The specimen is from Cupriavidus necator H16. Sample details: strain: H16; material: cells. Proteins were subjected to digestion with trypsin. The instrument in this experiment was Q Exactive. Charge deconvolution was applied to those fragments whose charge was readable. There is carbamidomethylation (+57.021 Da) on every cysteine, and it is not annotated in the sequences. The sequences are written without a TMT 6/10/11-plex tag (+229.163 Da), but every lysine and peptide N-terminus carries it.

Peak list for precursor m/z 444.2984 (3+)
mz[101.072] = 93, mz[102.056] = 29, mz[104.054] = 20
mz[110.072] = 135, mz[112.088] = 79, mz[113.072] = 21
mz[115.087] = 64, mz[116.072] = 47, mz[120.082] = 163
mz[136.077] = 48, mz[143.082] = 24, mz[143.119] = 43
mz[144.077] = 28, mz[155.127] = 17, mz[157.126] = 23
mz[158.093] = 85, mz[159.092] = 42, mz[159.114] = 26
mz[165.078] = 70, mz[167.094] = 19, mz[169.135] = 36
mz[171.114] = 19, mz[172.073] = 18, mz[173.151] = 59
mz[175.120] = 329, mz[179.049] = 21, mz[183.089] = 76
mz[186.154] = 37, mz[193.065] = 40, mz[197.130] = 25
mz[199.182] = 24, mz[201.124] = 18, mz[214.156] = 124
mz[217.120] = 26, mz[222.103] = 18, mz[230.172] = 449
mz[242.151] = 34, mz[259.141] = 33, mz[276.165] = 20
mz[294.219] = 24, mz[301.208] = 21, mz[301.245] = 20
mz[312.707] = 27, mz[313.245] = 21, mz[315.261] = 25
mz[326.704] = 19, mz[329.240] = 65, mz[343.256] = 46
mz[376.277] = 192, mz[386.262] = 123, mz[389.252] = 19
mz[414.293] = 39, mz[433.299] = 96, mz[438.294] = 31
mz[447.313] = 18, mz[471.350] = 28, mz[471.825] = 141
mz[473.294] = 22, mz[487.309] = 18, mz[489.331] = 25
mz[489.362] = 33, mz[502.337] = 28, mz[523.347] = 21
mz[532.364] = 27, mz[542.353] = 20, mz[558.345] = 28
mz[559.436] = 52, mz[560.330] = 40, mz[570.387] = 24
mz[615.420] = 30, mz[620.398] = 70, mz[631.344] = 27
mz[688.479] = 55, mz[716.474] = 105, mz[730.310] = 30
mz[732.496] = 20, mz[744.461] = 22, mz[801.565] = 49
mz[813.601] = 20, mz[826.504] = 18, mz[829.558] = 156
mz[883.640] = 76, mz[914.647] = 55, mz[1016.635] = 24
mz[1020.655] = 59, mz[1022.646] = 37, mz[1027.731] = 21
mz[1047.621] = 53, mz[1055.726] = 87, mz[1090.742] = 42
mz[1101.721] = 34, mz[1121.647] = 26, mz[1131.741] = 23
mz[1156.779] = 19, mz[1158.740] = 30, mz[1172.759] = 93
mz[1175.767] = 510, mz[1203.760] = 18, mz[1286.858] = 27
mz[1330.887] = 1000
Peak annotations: 102.056 imm. E | 112.088 imm. R-17 | 158.093 y(1)-17 | 175.120 y(1) | 230.172 cleaved tag | 259.141 y(2)-17 | 276.165 y(2) | 294.219 b(1)^2 | 389.252 y(3) | 438.294 precursor-18^3 | 471.825 b(4)^2 | 502.337 y(4) | 559.436 a(1) | 615.420 y(5) | 688.479 a(2) | 716.474 b(2) | 744.461 y(6) | 801.565 a(3) | 829.558 b(3) | 1027.731 a(5) | 1055.726 b(5) | 1156.779 b(6) | 1330.887 precursor
Match: KELLLTR
Assignment confidence: 99%
Precursor mass error: -1.2 ppm | Explained intensity: 43% | Bond coverage: 6 of 6 | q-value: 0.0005 | Protein match: DUF3318 domain-containing protein (H16_A2822, Q0K7X1) | Protein positions: 36-42 | Order not fixed by the main ion series: none